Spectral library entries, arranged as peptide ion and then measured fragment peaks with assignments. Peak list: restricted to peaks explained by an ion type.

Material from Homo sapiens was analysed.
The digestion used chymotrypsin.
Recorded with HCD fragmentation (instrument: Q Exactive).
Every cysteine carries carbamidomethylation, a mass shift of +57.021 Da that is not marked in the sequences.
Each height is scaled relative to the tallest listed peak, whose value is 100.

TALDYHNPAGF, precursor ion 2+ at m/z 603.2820
120.081 | 54 "Imm-F"
136.076 | 10 "Imm-Y"
145.097 | 100 "a2"
166.086 | 68 "y1"
173.092 | 88 "b2"
223.107 | 56 "y2"
252.109 | 15 "internal HN"
286.178 | 7 "b3"
301.128 | 7 "internal YH"
391.199 | 13 "y4"
408.187 | 15 "b7++"
415.171 | 13 "internal YHN"
416.157 | 10 "internal DYH"
505.240 | 10 "y5"
529.241 | 11 "internal LDYH"
530.196 | 24 "internal DYHN"
642.297 | 7 "y6"
701.325 | 12 "b6"
797.354 | 8 "b7-H2O"
805.359 | 10 "y7"
815.367 | 52 "b7"
920.388 | 15 "y8"
983.458 | 17 "b9"
1033.473 | 18 "y9"
1040.475 | 9 "b10"
Conf.: 99%